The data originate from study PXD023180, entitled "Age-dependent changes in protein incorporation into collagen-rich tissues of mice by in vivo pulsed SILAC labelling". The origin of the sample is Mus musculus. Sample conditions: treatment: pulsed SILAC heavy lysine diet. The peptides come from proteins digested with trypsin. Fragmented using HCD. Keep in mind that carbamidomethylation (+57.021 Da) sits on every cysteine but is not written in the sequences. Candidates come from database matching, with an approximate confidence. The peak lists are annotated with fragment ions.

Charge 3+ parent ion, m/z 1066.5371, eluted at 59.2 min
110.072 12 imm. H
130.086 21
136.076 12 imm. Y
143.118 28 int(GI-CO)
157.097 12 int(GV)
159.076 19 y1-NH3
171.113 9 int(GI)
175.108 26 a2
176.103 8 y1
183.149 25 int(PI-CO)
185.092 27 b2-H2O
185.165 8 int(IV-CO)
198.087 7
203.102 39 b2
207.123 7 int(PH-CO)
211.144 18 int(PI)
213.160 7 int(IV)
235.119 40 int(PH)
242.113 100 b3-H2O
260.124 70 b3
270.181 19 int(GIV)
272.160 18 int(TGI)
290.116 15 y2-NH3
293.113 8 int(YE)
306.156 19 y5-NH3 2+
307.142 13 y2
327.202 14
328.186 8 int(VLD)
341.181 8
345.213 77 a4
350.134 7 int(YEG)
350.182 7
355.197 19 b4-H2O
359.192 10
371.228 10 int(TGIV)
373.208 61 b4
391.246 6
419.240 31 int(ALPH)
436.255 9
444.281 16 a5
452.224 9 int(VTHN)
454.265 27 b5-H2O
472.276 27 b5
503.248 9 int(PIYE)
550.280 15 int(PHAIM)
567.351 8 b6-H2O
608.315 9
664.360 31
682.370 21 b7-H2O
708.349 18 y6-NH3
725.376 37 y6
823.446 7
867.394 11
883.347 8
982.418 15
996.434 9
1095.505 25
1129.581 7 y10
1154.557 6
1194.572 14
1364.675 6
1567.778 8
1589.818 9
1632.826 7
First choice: TTGIVLDSGDGVTHNVPIYEGYALPHAIMR[Deamidated]
Certainty: 40%
Could also be: -